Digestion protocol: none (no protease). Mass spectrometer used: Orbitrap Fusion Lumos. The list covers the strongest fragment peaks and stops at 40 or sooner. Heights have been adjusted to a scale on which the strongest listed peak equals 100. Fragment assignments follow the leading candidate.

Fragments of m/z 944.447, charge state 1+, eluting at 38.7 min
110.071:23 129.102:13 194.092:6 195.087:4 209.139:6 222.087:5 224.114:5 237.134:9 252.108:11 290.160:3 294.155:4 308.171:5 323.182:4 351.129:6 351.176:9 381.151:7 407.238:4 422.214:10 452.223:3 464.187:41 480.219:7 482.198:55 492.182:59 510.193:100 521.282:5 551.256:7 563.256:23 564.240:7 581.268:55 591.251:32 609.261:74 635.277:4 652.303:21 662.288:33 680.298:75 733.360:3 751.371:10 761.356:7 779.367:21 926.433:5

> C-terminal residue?
It is phenylalanine (F).

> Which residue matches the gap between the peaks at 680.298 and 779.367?
Difference 99.069, in line with valine (V) (residue mass 99.068).

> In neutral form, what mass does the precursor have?
Taking the proton mass 1.00728 off the m/z and then multiplying by 1 gives 943.440 Da.

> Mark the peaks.
510.19 → b5
609.26 → b6
680.30 → b7
779.37 → b8
492.18 → b5-H2O
591.25 → b6-H2O
662.29 → b7-H2O
761.36 → b8-H2O
482.20 → a5
581.27 → a6
652.30 → a7
751.37 → a8
926.43 → parent-H2O
195.09 → internal GH
209.14 → internal HV-CO
237.13 → internal HV
252.11 → internal GGH
294.16 → internal GHV
308.17 → internal HVA
351.18 → internal GGHV
381.15 → internal EGGH
407.24 → internal HVAV
110.07 → imm. H

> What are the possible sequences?
EEGGHVAVF
Probability correct: 99%

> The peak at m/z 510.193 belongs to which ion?
m/z 510.193: b5, the first 5 residues (EEGGH), charge 1+.

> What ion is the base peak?
m/z 510.193 = b5; the first 5 residues (EEGGH), charge 1+.

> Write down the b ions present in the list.
b5, b6, b7 and b8.